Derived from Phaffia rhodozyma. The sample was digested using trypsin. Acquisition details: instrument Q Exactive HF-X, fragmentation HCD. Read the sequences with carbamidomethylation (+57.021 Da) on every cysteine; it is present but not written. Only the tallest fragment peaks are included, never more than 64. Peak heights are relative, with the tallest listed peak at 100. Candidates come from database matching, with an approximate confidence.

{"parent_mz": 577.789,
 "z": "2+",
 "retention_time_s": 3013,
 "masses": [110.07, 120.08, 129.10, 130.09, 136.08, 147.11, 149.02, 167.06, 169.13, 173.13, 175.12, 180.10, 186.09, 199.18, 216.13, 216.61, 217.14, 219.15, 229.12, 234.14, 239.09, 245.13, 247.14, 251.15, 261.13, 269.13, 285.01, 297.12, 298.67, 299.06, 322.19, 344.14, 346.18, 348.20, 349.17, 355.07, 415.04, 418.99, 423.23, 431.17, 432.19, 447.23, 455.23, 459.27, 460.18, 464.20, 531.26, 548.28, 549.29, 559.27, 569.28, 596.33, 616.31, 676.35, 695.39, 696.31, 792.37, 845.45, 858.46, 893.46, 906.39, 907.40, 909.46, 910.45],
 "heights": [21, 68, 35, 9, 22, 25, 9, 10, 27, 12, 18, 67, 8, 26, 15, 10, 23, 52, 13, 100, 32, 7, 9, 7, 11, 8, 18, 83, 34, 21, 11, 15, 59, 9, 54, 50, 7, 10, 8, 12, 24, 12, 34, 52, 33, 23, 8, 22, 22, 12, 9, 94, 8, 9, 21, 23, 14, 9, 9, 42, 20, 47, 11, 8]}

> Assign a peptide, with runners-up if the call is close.
#1 [Gln->pyro-Glu]-QGQYVHLGGGR (prob. 0.99)

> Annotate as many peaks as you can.
110.07: Imm-H | 136.08: Imm-Y | 175.12: y1 | 269.13: a3 | 297.12: b3 | 298.67: y6²⁺ | 346.18: y4 | 348.20: y7²⁺ | 432.19: a4 | 459.27: y5 | 460.18: b4 | 596.33: y6 | 695.39: y7 | 696.31: b6 | 792.37: b7-NH3 | 858.46: y8

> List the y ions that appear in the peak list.
y1, y4, y5, y6, y7 and y8.

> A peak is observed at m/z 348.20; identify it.
The signal at m/z 348.20 is annotated y7²⁺: the last 7 residues (VHLGGGR), charge 2+.